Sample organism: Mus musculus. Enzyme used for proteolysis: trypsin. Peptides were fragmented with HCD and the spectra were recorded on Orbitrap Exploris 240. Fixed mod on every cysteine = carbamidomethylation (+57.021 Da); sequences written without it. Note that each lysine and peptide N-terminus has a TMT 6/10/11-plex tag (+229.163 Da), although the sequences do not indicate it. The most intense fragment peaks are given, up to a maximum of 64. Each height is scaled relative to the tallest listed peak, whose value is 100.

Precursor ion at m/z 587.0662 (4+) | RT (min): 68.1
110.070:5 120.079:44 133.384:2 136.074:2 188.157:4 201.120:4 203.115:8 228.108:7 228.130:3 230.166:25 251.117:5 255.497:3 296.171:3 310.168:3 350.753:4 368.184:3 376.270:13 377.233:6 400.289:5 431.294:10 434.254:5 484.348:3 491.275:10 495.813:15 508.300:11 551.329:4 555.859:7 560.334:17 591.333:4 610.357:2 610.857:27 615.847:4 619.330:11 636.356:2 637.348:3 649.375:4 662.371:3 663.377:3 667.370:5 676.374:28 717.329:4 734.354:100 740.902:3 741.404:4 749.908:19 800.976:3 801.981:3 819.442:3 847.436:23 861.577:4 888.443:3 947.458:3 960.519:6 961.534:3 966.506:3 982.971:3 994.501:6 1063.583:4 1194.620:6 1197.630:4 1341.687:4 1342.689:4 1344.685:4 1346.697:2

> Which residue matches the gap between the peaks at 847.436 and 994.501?
They sit 147.065 apart, and that matches phenylalanine (F) (residue mass 147.068).

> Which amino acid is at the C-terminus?
The residue is lysine (K).

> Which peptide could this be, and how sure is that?
FGGQDIFMTEEQKK
Assignment confidence: confident
Not ruled out: none close

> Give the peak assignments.
ion	m/z
y1	376.270
y3	861.577
y3++	431.294
y4++	495.813
y5++	560.334
y6++	610.857
y7++	676.374
y8++	749.908
b1	377.233
b2	434.254
b3	491.275
b4	619.330
b5	734.354
b6	847.436
b7	994.501
y5-H2O++	551.329
y7-H2O++	667.370
y8-H2O++	740.902
b5-NH3	717.329
a4	591.333
a6	819.442
a7	966.506
Imm-F	120.079
cleaved tag	230.166
y8-H2O++ 13C	741.404